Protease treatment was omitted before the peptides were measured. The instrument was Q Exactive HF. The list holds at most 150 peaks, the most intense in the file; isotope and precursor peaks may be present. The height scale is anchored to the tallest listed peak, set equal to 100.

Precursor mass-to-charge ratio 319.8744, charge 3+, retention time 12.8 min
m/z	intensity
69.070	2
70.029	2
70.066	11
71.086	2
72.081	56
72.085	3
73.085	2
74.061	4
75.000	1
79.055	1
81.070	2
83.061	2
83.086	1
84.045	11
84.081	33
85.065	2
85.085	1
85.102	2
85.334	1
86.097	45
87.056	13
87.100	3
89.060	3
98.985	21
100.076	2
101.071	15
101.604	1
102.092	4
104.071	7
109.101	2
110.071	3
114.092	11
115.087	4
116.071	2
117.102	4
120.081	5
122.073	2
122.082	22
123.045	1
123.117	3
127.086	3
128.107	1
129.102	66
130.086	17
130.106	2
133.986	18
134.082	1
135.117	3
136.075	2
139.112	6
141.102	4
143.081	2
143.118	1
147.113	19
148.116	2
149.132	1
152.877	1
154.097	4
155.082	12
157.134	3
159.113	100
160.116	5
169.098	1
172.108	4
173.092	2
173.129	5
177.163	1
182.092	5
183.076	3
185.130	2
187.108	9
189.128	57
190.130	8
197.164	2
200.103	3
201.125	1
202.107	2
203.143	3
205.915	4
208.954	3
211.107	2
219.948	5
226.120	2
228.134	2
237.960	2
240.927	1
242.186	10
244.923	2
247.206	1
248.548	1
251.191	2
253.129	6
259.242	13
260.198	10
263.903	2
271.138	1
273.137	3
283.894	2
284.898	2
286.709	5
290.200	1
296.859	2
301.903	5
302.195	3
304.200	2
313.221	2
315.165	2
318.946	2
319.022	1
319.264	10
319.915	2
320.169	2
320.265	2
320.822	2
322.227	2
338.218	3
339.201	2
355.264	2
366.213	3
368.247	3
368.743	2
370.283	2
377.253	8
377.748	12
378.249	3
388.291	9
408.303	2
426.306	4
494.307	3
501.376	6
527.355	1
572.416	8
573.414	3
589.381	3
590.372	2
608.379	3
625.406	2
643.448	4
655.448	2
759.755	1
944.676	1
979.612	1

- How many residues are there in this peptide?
  The peptide has 9 residues.

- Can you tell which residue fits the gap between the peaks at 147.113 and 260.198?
  Between the peaks lies a gap of 113.085, matching leucine or isoleucine (L/I), for which the residue mass is 113.084.

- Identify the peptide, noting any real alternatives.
  1) SVQAALKLK 0.99

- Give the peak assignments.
  72.081 = imm. V, 73.085 = imm. V+i, 74.061 = y1(2+), 84.045 = imm. Q-NH3, 84.081 = imm. K-NH3, 85.085 = imm. K-NH3+i, 86.097 = imm. L/I, 87.100 = imm. L/I+i, 101.071 = imm. Q, 129.102 = y1-H2O, 130.086 = y1-NH3, 130.106 = y1-H2O+i, 147.113 = y1, 148.116 = y1+i, 159.113 = a2, 160.116 = a2+i, 169.098 = b2-H2O, 187.108 = b2, 242.186 = y2-H2O, 251.191 = y4(2+), 260.198 = y2, 271.138 = int QAA, 286.709 = y5(2+), 313.221 = int ALK, 315.165 = b3, 322.227 = y6(2+), 370.283 = y3-H2O, 377.748 = y7-NH3(2+), 378.249 = y7-NH3(2+)+i, 388.291 = y3, 426.306 = int ALKL, 501.376 = y4, 572.416 = y5, 643.448 = y6